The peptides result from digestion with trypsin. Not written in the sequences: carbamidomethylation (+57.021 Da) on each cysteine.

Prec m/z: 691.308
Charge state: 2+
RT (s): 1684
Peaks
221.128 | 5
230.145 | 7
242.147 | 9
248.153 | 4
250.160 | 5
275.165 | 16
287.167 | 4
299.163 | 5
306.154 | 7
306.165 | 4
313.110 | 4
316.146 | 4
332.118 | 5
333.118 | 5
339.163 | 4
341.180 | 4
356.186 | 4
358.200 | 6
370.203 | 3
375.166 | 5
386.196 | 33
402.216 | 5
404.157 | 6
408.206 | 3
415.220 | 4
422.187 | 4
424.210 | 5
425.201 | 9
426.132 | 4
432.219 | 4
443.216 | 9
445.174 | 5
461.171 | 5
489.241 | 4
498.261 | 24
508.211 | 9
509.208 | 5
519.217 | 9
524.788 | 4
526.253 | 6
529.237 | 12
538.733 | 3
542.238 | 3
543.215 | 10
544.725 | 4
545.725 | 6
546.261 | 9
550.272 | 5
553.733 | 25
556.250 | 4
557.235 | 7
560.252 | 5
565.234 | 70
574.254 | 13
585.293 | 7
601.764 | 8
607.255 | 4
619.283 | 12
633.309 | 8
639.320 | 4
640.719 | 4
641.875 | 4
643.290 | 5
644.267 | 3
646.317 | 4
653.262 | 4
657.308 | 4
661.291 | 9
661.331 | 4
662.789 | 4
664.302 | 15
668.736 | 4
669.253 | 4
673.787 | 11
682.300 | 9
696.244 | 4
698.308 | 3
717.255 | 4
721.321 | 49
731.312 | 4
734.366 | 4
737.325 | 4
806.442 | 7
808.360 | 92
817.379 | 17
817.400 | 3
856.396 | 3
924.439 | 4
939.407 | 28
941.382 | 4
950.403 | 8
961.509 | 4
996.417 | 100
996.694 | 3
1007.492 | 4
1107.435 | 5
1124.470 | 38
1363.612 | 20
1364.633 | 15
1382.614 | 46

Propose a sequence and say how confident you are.
SGLQGMSGVGSDMR
Est. probability: 99%

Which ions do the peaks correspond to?
230.145 = a3 | 242.147 = int(LQ) | 306.154 = y2 | 333.118 = int(GMSG) | 356.186 = int(GLQG) | 375.166 = int(MSGV) | 386.196 = b4 | 404.157 = y3-NH3 | 443.216 = b5 | 508.211 = y4 | 553.733 = y11-H2O(2+) | 556.250 = b6-H2O | 557.235 = b6-NH3 | 565.234 = y5 | 574.254 = b6 | 619.283 = y12(2+) | 643.290 = b7-H2O | 644.267 = b7-NH3 | 661.291 = b7 | 664.302 = y6 | 682.300 = precursor-H2O(2+) | 721.321 = y7 | 808.360 = y8 | 817.379 = b9 | 856.396 = b10-H2O | 939.407 = y9 | 996.417 = y10 | 1107.435 = y11-NH3 | 1124.470 = y11